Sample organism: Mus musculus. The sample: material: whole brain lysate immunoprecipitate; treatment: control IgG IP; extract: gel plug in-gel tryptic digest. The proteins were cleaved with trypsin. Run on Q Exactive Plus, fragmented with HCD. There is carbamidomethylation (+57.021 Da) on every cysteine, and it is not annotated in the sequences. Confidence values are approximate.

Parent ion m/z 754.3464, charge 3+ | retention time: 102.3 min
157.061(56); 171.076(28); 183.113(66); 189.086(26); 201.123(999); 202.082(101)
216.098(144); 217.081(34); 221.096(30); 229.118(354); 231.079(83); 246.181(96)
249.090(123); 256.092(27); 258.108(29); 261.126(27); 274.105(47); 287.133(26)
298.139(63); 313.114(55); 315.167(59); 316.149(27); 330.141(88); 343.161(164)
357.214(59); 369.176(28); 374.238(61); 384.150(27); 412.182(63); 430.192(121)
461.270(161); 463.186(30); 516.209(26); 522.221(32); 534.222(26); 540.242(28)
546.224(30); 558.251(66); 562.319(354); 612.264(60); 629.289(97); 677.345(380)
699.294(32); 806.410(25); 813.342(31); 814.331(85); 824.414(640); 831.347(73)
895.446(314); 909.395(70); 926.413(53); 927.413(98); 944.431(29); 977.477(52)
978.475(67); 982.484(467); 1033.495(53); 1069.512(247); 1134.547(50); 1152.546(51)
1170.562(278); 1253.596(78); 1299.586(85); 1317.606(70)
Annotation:
| m/z | ion |
|---|---|
| 246.181 | y2 |
| 374.238 | y3 |
| 461.270 | y4 |
| 562.319 | y5 |
| 677.345 | y6 |
| 824.414 | y7 |
| 895.446 | y8 |
| 982.484 | y9 |
| 1069.512 | y10 |
| 1170.562 | y11 |
| 1317.606 | y12 |
| 229.118 | b2 |
| 343.161 | b3 |
| 430.192 | b4 |
| 558.251 | b5 |
| 629.289 | b6 |
| 831.347 | b8 |
| 944.431 | b9 |
| 357.214 | y3-17 |
| 806.410 | y7-18 |
| 1152.546 | y11-18 |
| 1253.596 | y12-64 |
| 1299.586 | y12-18 |
| 412.182 | b4-18 |
| 540.242 | b5-18 |
| 612.264 | b6-17 |
| 813.342 | b8-18 |
| 926.413 | b9-18 |
| 927.413 | b9-17 |
| 201.123 | a2 |
| 315.167 | a3 |
| 171.076 | internal-TS-18 |
| 189.086 | internal-TS |
| 202.082 | internal-NS |
| 216.098 | internal-SQ |
| 217.081 | internal-DT |
| 221.096 | internal-M[Oxidation]T-28 |
| 231.079 | internal-M[Oxidation]T-18 |
| 249.090 | internal-M[Oxidation]T |
| 256.092 | internal-ADS-18 |
| 261.126 | internal-LM[Oxidation] |
| 274.105 | internal-ADS |
| 287.133 | internal-SQA |
| 298.139 | internal-DSL-18 |
| 316.149 | internal-DSL |
| 330.141 | internal-NSQ |
| 463.186 | internal-DSLM[Oxidation] |
Best match: DLNSQADSLM[Oxidation]TSSAFDTSQVK [confident]
Elemental formula: C92H149N25O39S
Matched intensity: 89%
Backbone bonds with an ion: 17 of 20
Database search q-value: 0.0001
Protein's organism: Mus musculus
Measured neutral mass: 2260.017 Da
Order not fixed by the main ion series: D1-L2, D7-S8, V20-K21